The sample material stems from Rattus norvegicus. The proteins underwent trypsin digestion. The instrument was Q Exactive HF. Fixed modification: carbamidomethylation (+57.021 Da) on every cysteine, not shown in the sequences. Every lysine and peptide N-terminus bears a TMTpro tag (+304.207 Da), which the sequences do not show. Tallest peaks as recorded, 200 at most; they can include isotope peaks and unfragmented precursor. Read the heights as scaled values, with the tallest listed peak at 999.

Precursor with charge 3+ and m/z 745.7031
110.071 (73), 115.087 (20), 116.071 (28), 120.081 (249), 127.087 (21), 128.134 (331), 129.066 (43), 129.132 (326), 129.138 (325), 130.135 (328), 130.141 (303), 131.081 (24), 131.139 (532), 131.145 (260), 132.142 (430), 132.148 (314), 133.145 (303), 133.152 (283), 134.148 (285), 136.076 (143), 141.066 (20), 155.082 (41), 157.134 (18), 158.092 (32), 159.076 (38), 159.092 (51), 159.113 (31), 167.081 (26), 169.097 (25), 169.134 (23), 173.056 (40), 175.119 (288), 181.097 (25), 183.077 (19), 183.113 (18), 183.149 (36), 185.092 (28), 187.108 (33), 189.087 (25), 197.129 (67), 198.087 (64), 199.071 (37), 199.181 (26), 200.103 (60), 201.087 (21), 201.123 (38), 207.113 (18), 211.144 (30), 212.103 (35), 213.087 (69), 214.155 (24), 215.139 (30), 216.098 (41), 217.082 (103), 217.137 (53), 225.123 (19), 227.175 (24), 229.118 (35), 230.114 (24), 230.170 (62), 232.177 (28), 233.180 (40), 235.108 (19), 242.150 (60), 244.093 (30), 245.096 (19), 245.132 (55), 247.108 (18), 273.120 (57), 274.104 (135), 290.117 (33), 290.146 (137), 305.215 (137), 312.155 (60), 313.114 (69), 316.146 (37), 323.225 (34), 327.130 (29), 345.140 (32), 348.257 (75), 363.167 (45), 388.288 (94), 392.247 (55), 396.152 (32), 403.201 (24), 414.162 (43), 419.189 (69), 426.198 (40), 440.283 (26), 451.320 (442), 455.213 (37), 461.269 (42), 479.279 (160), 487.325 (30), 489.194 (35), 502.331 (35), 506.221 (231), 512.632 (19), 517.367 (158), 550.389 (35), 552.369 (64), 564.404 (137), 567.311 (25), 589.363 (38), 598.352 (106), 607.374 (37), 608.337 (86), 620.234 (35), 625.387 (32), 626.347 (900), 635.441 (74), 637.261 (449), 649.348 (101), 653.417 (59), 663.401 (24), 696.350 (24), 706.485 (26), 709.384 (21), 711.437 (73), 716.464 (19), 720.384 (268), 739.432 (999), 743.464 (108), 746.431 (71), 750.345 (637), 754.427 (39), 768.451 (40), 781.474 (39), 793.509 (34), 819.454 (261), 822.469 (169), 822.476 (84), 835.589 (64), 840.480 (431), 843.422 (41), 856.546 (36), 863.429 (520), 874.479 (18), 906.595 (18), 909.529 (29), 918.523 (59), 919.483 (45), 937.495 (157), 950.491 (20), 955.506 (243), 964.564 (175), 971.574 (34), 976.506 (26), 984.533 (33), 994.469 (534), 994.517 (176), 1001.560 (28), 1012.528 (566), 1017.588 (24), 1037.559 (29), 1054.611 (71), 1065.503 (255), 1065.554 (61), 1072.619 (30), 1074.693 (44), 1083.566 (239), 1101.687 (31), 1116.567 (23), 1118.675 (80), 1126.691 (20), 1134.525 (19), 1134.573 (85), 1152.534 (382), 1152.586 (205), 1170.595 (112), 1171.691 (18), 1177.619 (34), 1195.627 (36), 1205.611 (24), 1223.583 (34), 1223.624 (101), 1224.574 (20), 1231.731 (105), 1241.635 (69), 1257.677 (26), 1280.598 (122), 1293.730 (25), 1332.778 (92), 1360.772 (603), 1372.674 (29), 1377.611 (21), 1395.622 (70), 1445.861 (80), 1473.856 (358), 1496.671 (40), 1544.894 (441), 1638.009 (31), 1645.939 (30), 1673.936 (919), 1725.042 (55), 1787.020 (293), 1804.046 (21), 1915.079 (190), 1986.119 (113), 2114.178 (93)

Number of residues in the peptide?
18 residues.

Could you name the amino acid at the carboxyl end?
Arginine, symbol R.

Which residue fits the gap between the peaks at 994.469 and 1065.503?
A difference of 71.034 is observed; it matches alanine (A), residue mass 71.037.

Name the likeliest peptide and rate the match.
SSFLTDGASAMLIMSEDR (confident)

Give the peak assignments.
- b4, 739.432
- b3, 626.347
- y6, 750.345
- b7, 1012.528
- y8, 994.469
- tag reporter, 131.139
- y7, 863.429
- y5, 637.261
- b5, 840.480
- tag reporter, 132.142
- y10, 1152.534
- tag reporter, 128.134
- tag reporter, 130.135
- tag reporter, 129.132
- tag reporter, 129.138
- tag reporter, 132.148
- tag reporter, 130.141
- tag reporter, 133.145
- y1, 175.119
- tag reporter, 134.148
- tag reporter, 133.152
- tag reporter, 131.145
- y9, 1065.503
- Imm-F, 120.081
- b6, 955.506
- b8, 1083.566
- y4, 506.221
- b9-H2O, 1152.586
- b7-H2O, 994.517
- b5-H2O, 822.469
- b2, 479.279
- b6-H2O, 937.495
- tag ion, 305.215
- y2, 290.146
- int(TDG), 274.104
- y12, 1280.598
- b9, 1170.595
- a3, 598.352
- int(TD), 217.082
- b10-H2O, 1223.624
- b3-H2O, 608.337
- a4, 711.437
- y13, 1395.622
- b10, 1241.635
- y3, 419.189
- int(LT-H2O), 197.129
- int(GAS-H2O), 198.087
- b8-H2O, 1065.554
- y2-NH3, 273.120
- b1, 392.247
- int(ML), 245.132
- int(ML-CO), 217.137
- int(GA), 129.066
- b2-H2O, 461.269
- int(GAS), 216.098
- int(DG), 173.056
- y14, 1496.671
- int(AS), 159.076
- int(TD-H2O), 199.071
- y4-NH3, 489.194
- int(ASA-H2O), 212.103
- y5-NH3, 620.234
- y11, 1223.583
- a7, 984.533
- int(SAM), 290.117
- int(TDGA), 345.140
- y1-NH3, 158.092
- int(LT), 215.139
- int(DGA), 244.093
- b11, 1372.674
- int(LI-CO), 199.181
- int(TD-CO), 189.087
- int(AS-CO), 131.081
- int(ASA), 230.114
- int(LI), 227.175
- int(SAML), 403.201
- y13-H2O, 1377.611
- int(AS-H2O), 141.066
- y10-H2O, 1134.525
- int(SF), 235.108
- int(SF-CO), 207.113

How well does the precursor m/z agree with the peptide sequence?
-0.4 ppm, based on a calculated m/z of 745.7034.

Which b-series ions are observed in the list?
b1, b2, b3, b4, b5, b6, b7, b8, b9, b10 and b11.

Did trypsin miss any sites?
None present.

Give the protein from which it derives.
Trifunctional enzyme subunit beta, mitochondrial (Hadhb, Q60587), residues 309 to 326.